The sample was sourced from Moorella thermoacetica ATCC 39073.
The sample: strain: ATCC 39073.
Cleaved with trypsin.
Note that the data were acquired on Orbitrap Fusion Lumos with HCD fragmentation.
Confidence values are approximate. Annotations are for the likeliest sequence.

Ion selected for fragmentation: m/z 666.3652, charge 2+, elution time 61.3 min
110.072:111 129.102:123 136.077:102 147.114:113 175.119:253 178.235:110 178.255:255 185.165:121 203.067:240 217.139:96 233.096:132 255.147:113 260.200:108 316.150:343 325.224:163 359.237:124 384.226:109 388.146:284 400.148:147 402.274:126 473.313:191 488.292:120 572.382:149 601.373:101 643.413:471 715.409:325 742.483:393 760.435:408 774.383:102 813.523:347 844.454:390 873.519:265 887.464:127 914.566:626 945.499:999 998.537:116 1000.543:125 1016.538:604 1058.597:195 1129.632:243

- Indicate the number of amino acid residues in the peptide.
  The peptide is 15 residues long.

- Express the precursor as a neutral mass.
  1330.716 Da, which is the difference m/z − 1.00728 multiplied by 2.

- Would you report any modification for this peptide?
  No, nothing to report.

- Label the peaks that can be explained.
  147.114  y1
260.200  y2
402.274  y4
473.313  y5
572.382  y6
643.413  y7
742.483  y8
813.523  y9
914.566  y10
129.102  y1-H2O
400.148  b5-H2O

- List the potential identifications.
  1) GGSDTTAVAVAAALK (99%)
Probably mixed in: SDLATENLEALR/2 at m/z 666.34, with y1 175.119, b2 203.067, b3 316.150, y5 601.373, y6 715.409, y7 844.454, y9 1016.538, y10 1129.632